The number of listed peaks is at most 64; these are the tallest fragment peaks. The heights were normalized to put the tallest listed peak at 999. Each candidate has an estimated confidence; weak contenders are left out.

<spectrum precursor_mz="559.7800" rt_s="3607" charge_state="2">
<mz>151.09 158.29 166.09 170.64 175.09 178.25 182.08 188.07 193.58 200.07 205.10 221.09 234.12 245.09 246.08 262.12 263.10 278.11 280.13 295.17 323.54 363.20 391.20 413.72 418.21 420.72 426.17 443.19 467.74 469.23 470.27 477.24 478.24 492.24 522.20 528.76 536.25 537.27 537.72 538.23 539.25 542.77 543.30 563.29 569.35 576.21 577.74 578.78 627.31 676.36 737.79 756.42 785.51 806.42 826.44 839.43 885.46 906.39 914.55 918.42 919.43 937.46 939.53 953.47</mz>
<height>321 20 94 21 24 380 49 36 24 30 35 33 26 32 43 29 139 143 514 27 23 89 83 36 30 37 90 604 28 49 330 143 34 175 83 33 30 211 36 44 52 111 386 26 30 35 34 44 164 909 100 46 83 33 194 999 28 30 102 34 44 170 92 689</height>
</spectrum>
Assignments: y1 166.09; y2-H2O 262.12; y2-NH3 263.10; int YN 278.11; y2 280.13; b3 363.20; int LYN 391.20; y3-NH3 426.17; y3 443.19; b8^2+ 477.24; b4 492.24; y4-NH3 539.25; b5 563.29; y5 627.31; b6 676.36; b7 839.43; b8 953.47
First choice: KAYEALYNF
Conf.: 99%
Close rivals: n/a
PTMs: none | Elemental formula: C54H75N11O15 | Monoisotopic mass: 1117.5444 Da | Precursor error: +0.9 ppm | Explained intensity: 57% | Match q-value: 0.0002 | Taxon: Homo sapiens

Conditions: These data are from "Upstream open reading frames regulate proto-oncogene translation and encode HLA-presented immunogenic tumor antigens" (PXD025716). The sample was taken from Homo sapiens. Experimental condition: material: CD34-enriched hematopoietic progenitor cells from mobilized blood; clinical group: benign (no hematological malignancy); extract: HLA class I peptides (W6/32 immunoaffinity); method: nano-LC-MS/MS, Orbitrap Fusion Lumos, CID, positive. Digestion: none; peptides measured without protease treatment. MS/MS fragmentation: CID.